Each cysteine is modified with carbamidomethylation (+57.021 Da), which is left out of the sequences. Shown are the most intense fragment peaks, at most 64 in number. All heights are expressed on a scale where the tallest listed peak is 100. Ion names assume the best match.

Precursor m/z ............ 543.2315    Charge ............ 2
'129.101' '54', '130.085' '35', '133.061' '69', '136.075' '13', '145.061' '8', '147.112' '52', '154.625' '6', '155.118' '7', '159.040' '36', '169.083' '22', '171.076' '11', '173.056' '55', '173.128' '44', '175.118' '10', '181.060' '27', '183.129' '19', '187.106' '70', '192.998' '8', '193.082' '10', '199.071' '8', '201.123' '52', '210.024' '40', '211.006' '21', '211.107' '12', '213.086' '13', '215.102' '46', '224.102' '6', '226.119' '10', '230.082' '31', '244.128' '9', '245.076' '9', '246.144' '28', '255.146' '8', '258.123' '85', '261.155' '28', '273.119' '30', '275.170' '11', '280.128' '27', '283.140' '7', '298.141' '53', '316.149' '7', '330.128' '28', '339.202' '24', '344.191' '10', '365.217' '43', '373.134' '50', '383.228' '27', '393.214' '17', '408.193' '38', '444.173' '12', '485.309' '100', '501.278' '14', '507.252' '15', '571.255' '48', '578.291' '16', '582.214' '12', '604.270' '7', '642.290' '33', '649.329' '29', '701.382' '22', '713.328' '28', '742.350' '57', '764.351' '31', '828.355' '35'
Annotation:
| m/z | ion |
|---|---|
| 129.101 | y1-H2O |
| 130.085 | y1-NH3 |
| 136.075 | immonium Y |
| 147.112 | y1 |
| 159.040 | b1 |
| 244.128 | y2-NH3 |
| 261.155 | y2 |
| 344.191 | y3-CH4SO |
| 373.134 | b3 |
| 408.193 | y3 |
| 444.173 | b4 |
| 571.255 | y4 |
| 578.291 | y5-CH4SO |
| 642.290 | y5 |
| 649.329 | y6-CH4SO |
| 713.328 | y6 |
| 828.355 | y7 |
ID: [Carbamyl]-DVDAAYM[Oxidation]NK
Estimated confidence: high, 90%
Could also be: none close
Formula: C44H68N12O18S
Precursor mass error: -1.0 ppm
Explained intensity: 29%
Bonds covered: 8 of 8
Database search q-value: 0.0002
Measured neutral mass: 1084.448 Da
Order not shown by the fragments: none

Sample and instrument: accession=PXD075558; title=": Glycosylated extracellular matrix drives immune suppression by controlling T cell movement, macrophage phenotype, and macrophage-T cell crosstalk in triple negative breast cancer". Sample species: Homo sapiens. Digestion protease: trypsin. The instrument used was Q Exactive.